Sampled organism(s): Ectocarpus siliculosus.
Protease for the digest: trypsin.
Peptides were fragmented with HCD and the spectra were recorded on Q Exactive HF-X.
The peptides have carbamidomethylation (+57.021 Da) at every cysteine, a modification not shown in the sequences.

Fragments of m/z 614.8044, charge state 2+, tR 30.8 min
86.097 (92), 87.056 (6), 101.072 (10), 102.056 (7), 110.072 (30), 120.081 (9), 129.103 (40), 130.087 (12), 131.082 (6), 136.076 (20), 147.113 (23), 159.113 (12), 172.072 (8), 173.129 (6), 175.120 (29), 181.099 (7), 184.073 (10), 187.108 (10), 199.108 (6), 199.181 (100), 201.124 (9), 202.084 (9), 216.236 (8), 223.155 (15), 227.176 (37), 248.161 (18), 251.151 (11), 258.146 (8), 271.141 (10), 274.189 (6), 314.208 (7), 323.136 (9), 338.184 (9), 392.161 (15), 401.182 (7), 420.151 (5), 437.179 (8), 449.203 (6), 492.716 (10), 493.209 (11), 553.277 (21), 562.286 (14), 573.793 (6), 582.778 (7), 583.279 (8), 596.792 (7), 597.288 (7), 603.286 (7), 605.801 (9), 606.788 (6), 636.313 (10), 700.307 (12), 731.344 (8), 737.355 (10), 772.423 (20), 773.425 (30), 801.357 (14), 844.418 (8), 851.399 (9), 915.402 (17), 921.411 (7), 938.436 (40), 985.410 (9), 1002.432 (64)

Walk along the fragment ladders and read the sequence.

Charge 2+ and m/z 614.8044 put the neutral mass of the precursor at 1227.594 Da.

Take water plus a proton (19.018) as the start and read the y series from the C-terminus:
y1 175.120: +156.102 = R
y2 338.184: +163.064 = Y
y4 553.277: +215.093 = perhaps N + T, or Q + S (order unknown)
y5 700.307: +147.030 = M(+15.99)
y6 801.357: +101.050 = T
y7 915.402: +114.045 = N
y8 1002.432: +87.030 = S
Step from the last y ion to MH+: 226.17 = maybe L/I + L/I

Beginning at a proton (1.007), read the b ions from the N-terminus:
b2 227.176: +226.169 = maybe L/I + L/I
b3 314.208: +87.032 = S

What the steps support is (226.169 Da)SNTM(ox)(215.093 Da)YR; they leave the rest open.

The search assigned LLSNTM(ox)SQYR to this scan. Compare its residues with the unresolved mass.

Gap 226.169 -> LL (226.168)
Gap 215.093 -> SQ (215.091)
Calculated mass 1227.592 Da; observed 1227.594 Da.

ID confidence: near certain, 99%
Matched peaks: L/I immonium (86.10); N immonium (87.06); Q immonium (101.07); Y immonium (136.08); internal LS-CO (173.13); y1 (175.12); internal SN-H2O (184.07); a2 (199.18); internal LS (201.12); internal SN (202.08); b2 (227.18); b3 (314.21); y2 (338.18); y6(2+) (401.18); y7-H2O(2+) (449.20); y8-H2O(2+) (492.72); y8-NH3(2+) (493.21); y4 (553.28); prec-H2O(2+) (605.80); y5-CH4SO (636.31); y5 (700.31); y6-CH4SO (737.36); y6 (801.36); y7-CH4SO (851.40); y7 (915.40); y8-CH4SO (938.44); y8-NH3 (985.41); y8 (1002.43)